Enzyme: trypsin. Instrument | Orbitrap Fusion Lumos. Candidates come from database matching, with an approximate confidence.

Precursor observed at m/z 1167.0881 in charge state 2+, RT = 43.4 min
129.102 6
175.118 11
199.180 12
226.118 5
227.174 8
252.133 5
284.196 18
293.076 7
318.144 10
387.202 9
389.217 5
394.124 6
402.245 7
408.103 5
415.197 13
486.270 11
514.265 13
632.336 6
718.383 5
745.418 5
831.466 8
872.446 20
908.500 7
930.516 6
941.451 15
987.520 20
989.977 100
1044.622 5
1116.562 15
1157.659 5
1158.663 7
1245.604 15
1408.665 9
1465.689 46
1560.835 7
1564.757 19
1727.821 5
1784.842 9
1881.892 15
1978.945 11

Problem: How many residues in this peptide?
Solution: The peptide has 22 residues.

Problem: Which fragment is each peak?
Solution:
175.118 y1
199.180 a2
226.118 GAP internal
227.174 b2
252.133 PPG internal
284.196 b3
318.144 PGY internal
402.245 y3
415.197 PPGY internal
514.265 y4-NH3
632.336 y5
745.418 y6
941.451 y17^2
987.520 y9
989.977 y18^2
1116.562 y10
1245.604 y11
1408.665 y12
1465.689 y13
1564.757 y14
1727.821 y15
1784.842 y16
1881.892 y17
1978.945 y18

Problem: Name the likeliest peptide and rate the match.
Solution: {"LIGAPPGYVGYEEGGQLTEQVR": "near certain"}